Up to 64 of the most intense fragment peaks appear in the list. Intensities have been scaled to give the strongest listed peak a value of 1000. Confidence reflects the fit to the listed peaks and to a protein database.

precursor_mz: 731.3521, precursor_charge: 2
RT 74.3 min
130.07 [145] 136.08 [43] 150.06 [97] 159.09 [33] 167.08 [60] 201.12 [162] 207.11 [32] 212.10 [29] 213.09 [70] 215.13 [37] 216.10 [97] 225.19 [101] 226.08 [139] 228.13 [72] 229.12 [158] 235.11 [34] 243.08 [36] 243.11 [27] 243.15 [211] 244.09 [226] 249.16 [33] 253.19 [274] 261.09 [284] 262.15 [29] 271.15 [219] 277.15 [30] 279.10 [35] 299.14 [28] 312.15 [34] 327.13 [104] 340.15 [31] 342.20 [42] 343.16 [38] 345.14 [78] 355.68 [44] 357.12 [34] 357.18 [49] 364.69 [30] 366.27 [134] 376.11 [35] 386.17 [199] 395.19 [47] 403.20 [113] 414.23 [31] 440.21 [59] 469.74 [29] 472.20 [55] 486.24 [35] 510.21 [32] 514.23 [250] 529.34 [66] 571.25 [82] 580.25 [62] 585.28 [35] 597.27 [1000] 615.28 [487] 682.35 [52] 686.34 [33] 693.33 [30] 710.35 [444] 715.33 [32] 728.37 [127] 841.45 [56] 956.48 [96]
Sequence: (+26)-MLDQTLLDLNEM (prob. 90%)
Modified residues: an acetaldehyde adduct on the N-terminus
Calculated mass: 1460.6891 Da
Measured neutral mass: 1460.690 Da
Peak identities: y1 (150.06), y2 (279.10), b2 (271.15), b3 (386.17), b4 (514.23), b5 (615.28), b6 (728.37), b7 (841.45), b8 (956.48), y2-H2O (261.09), y3-NH3 (376.11), b5-H2O (597.27), b6-H2O (710.35), a1 (130.07), a2 (243.15), a4 (486.24), int(LD-CO) (201.12), int(DQ-CO) (216.10), int(LN) (228.13), int(LD) (229.12), int(DQ) (244.09), int(DQT-H2O) (327.13), int(LLD) (342.20), int(DQT) (345.14), int(LDQ) (357.18), int(DLNE) (472.20)

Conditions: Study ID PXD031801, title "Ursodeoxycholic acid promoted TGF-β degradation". This one is from Mus musculus. The sample was digested using trypsin. Acquired on Orbitrap Fusion Lumos with HCD.